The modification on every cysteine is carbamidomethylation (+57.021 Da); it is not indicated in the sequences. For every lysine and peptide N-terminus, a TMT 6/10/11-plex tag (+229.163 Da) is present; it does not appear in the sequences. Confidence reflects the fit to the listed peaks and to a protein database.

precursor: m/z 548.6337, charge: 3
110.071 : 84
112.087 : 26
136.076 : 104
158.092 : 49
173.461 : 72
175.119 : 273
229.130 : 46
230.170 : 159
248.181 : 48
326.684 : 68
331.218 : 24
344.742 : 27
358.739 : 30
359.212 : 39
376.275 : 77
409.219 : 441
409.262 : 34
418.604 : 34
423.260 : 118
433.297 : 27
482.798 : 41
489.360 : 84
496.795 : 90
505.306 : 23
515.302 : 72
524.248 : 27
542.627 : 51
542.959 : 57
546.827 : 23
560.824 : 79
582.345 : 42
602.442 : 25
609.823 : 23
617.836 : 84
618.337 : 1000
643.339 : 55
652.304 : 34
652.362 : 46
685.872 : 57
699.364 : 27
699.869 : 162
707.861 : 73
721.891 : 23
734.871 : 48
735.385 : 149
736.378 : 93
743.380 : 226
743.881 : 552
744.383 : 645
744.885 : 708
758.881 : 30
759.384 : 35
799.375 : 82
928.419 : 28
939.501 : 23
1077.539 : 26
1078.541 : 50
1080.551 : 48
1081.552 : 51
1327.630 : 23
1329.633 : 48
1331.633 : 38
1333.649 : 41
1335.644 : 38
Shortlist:
#1 EKEFQDYAR (prob. 0.99)
Elemental formula: C68[13C]8H116N16[15N]2O22
Calculated mass: 1642.8721 Da
Precursor mass error: +4.4 ppm
Cleavages seen: 8 of 8
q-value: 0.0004
Protein's organism: Homo sapiens
Measured neutral mass: 1642.879 Da
Annotation:
| m/z | ion |
|---|---|
| 112.087 | immonium R-NH3 |
| 136.076 | immonium Y |
| 158.092 | y1-NH3+ |
| 175.119 | y1+ |
| 229.130 | y2-NH3+ |
| 230.170 | tag ion |
| 331.218 | a1+ |
| 358.739 | b2++ |
| 359.212 | b1+ |
| 409.219 | y3+ |
| 423.260 | b3++ |
| 496.795 | b4++ |
| 524.248 | y4+ |
| 542.627 | precursor-H2O+++ |
| 542.959 | precursor-NH3+++ |
| 560.824 | b5++ |
| 609.823 | b6-NH3++ |
| 618.337 | b6++ |
| 643.339 | y8++ |
| 652.304 | y5+ |
| 699.869 | b7++ |
| 735.385 | b8++ |
| 799.375 | y6+ |
| 928.419 | y7+ |

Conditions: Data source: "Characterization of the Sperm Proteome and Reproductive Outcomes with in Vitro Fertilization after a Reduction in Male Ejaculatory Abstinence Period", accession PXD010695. The sample derives from Homo sapiens. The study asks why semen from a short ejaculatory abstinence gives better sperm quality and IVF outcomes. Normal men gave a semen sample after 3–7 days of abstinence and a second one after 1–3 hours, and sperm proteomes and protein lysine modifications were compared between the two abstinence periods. The sample: material: sperm from semen; clinical group: normal. The digestion used trypsin. Setup: Orbitrap Fusion, HCD.